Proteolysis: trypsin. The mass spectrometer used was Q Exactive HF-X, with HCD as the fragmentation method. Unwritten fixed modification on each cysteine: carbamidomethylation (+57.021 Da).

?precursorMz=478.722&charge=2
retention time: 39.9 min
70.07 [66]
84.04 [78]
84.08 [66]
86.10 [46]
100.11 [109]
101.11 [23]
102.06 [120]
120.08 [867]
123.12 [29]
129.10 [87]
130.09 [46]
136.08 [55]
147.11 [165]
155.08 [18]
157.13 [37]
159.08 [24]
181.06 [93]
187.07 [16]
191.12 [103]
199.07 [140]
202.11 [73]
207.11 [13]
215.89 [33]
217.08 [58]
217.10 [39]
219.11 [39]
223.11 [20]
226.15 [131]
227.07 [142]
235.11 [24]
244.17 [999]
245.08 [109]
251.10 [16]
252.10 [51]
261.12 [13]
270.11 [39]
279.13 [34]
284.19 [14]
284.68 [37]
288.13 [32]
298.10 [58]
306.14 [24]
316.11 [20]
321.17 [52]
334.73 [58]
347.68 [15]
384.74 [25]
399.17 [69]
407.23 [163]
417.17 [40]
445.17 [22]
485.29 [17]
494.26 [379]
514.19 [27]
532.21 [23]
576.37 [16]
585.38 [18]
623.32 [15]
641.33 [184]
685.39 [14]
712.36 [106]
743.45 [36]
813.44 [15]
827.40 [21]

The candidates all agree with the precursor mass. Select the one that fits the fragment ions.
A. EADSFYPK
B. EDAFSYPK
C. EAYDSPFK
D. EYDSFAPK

B, i.e. EDAFSYPK. Matched b and y ions per candidate: 7 for A, 10 for B, 2 for C and 3 for D.

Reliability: 99%
Peak assignments: 147.11 y1, 244.17 y2, 407.23 y3, 494.26 y4, 641.33 y5, 321.17 y5^2+, 712.36 y6, 827.40 y7, 245.08 b2, 316.11 b3, 129.10 y1-18, 130.09 y1-17, 226.15 y2-18, 623.32 y5-18, 347.68 y6-18^2+, 227.07 b2-18, 298.10 b3-18, 445.17 b4-18, 532.21 b5-18, 102.06 a1, 217.08 a2, 159.08 internal DA-28, 187.07 internal DA, 191.12 internal AF-28, 207.11 internal FS-28, 217.10 internal FS-18, 219.11 internal AF, 223.11 internal SY-28, 235.11 internal FS, 251.10 internal SY, 261.12 internal YP, 288.13 internal AFS-18, 306.14 internal AFS, 70.07 P immonium, 84.04 E-18 immonium, 84.08 K-17 immonium, 101.11 K immonium, 120.08 F immonium, 136.08 Y immonium